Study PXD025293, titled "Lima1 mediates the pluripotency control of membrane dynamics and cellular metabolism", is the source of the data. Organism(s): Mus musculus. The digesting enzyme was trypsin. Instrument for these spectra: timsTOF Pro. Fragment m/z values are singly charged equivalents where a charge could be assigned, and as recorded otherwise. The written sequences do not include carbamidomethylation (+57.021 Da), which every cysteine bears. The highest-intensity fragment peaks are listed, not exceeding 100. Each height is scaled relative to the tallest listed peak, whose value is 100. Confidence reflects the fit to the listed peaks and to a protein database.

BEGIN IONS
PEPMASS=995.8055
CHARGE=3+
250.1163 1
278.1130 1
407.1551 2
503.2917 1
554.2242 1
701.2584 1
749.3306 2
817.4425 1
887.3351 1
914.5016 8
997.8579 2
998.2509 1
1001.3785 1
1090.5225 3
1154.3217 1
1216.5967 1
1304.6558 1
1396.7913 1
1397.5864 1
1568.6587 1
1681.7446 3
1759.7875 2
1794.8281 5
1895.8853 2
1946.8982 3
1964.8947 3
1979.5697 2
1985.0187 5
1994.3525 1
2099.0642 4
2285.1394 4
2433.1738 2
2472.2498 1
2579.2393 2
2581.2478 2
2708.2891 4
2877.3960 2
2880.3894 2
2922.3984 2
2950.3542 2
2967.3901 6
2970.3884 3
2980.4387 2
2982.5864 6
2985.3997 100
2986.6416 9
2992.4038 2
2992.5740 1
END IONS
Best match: NYEFM[Oxidation]WNPHLGYILTCP[Oxidation]SNLGTGLR, fairly high, 85%
Modified residues: oxidation on M5 and oxidation on P17 | Molecular formula: C134H197N35O39S2 | Monoisotopic mass: 2984.3949 Da | Error: -0.1 ppm | Bond coverage: 12 of 24 | Protein match: Creatine kinase B-type (Ckb, Q04447) | Location: 268-292 | Precursor neutral mass: 2984.395 Da
Fragment annotation:
- 2985.40: prec
- 1985.02: y18
- 1794.83: b14
- 2708.29: y23
- 2099.06: y19
- 2285.14: y20
- 1090.52: y10
- 1681.74: b13
- 407.16: b3
- 2579.24: y22
- 1895.89: b15
- 701.26: b5
- 503.29: y5
- 1216.60: y21++
- 1304.66: y12
- 278.11: b2
- 1568.66: b12
- 817.44: y8
- 250.12: a2
- 1001.38: b7
- 554.22: b4
- 887.34: b6